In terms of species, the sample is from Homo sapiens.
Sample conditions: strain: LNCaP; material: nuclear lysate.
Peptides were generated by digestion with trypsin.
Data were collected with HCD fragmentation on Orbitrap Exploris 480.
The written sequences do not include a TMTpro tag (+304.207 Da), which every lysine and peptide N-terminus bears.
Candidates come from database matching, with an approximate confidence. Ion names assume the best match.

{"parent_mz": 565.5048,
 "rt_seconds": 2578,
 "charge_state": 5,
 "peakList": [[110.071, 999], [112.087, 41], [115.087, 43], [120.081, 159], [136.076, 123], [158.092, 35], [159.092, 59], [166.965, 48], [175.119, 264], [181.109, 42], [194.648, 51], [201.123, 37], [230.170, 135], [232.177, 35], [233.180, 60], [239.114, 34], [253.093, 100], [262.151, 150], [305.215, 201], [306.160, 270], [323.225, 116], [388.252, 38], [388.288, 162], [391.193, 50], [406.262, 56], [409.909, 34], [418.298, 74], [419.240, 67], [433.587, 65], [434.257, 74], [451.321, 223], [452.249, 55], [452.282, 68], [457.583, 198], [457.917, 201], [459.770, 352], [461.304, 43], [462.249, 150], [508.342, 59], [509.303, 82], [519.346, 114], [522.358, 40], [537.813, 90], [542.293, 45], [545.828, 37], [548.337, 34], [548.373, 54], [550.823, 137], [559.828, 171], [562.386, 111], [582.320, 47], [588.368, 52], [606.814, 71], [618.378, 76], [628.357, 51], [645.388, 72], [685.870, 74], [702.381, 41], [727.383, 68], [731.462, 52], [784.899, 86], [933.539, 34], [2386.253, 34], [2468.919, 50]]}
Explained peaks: y1 +R at 175.119, y2 +S at 262.151, y3 +E at 391.193, y6++ +MKE at 542.293, y7++ +E at 606.814, y9++ +LQ at 727.383, y10++ +D at 784.899, b1 +L at 418.298, b6++ at 459.770, b7++ +V at 509.303, b8++ +T at 559.828, b9++ +H at 628.357, b9+++ at 419.240, b10++ +D at 685.870, b10+++ at 457.583, y1-NH3 at 158.092, b8-H2O++ at 550.823, internal-VT at 201.123, internal-TH at 239.114, internal-HD at 253.093, Imm-H at 110.071, Imm-R-NH3 at 112.087, tag ion at 305.215, b10+++ isotope at 457.917
Putative IDs:
#1 LRGTADVTHDLQEMKEESR, near certain, 99%
Elemental formula: C106[13C]14H201N31[15N]4O40S
Monoisotopic mass: 2822.4842 Da
Mass error: +1.2 ppm
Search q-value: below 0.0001
Organism: Homo sapiens
Order taken from the database: R2-D6, L11-Q12, M14-E16